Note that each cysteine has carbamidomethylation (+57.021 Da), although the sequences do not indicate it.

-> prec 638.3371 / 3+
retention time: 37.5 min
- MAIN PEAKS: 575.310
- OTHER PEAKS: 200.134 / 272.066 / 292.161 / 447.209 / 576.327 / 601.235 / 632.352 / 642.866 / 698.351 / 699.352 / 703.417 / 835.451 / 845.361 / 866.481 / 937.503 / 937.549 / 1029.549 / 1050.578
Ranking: {"QVQCISFIAYKPPSFK": "90%"}
Elemental formula: C90H137N21O23S
Explained intensity: 92%
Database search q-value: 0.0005
From protein: Ribulose bisphosphate carboxylase small subunit, chloroplastic (RBCS, A0A1R3KCJ2)
Protein positions: 168-183
Neutral mass: 1911.989 Da
Stretches of unproven order: Q1-I5, S6-F7, P12-K16
Peak labels: 575.310 y5+ | 937.503 y8+ | 200.134 a2+ | 703.417 y6+ | 866.481 y7+ | 1050.578 y9+ | 632.352 precursor-H2O+++ | 292.161 internal-YK | 698.351 b6-H2O+ | 642.866 y11++ | 1029.549 b9-H2O+

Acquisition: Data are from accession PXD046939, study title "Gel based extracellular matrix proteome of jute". The sample is from Corchorus olitorius. Conditions of this sample: strain: O-4; material: seedling. The protease here was trypsin. The instrument in this experiment was TripleTOF 6600.